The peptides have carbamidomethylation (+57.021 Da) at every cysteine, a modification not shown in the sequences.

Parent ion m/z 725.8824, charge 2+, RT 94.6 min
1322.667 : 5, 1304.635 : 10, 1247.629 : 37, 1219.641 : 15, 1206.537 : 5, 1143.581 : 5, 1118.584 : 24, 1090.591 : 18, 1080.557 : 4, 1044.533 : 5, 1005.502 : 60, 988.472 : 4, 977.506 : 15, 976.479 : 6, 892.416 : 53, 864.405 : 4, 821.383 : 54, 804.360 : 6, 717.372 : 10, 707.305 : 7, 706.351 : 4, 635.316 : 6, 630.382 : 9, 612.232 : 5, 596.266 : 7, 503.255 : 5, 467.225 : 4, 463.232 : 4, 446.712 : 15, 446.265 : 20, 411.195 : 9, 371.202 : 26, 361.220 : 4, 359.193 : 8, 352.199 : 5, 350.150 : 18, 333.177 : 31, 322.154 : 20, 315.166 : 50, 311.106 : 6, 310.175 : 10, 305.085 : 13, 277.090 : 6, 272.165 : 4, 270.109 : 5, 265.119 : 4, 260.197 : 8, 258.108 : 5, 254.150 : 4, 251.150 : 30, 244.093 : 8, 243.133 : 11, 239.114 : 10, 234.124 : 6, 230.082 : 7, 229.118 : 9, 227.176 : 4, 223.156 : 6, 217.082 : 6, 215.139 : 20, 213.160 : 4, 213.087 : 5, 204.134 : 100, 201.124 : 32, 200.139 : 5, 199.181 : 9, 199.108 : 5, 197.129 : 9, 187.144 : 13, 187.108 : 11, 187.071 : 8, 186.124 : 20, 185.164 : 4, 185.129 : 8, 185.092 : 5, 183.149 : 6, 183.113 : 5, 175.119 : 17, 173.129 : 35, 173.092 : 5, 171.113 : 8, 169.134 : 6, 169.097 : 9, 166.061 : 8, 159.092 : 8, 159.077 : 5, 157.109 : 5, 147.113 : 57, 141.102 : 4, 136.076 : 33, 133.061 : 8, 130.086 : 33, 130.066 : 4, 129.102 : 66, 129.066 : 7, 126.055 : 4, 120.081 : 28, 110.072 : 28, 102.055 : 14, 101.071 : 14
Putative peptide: RVDTYAN(+0.98)ALLEGK
Assignment confidence: 99%
Mods: deamidation on N7 | Mass error: +2.7 ppm | Cleavages seen: 9 of 12 | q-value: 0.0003 | Source protein: KASH (Klarsicht/ANC-1/Syne Homology) Domain Protein (kdp-1, Q95PZ1) | Location: 82-94 | Protein's organism: Caenorhabditis elegans | Neutral mass: 1449.750 Da
Interpreted peaks: 102.055 imm(E), 129.102 y(1)-H2O, 130.086 y(1)-NH3, 136.076 imm(Y), 147.113 y(1), 159.077 int. AN(+0.98)-CO, 185.129 int. AL, 186.124 y(2)-H2O, 187.071 int. AN(+0.98), 187.108 y(2)-NH3, 199.181 int. LL-CO, 204.134 y(2), 215.139 int. LE-CO, 217.082 int. DT, 227.176 int. LL, 243.133 int. LE, 258.108 int. AN(+0.98)A, 265.119 int. TY, 315.166 y(3)-H2O, 333.177 y(3), 371.202 b(3), 411.195 b(7)^2, 446.265 y(4), 446.712 b(8)^2, 503.255 b(9)^2, 630.382 y(6), 635.316 b(5), 706.351 b(6), 717.372 prec-NH3^2, 804.360 b(7)-NH3, 821.383 b(7), 892.416 b(8), 977.506 a(9), 988.472 b(9)-NH3, 1005.502 b(9), 1080.557 y(10), 1090.591 a(10), 1118.584 b(10), 1247.629 b(11)

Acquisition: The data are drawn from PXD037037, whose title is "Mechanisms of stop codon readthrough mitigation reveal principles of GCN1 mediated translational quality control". Organisms in this study: Caenorhabditis elegans and Homo sapiens. The digest was prepared with trypsin. The mass spectrometer used was Q Exactive HF, with HCD as the fragmentation method.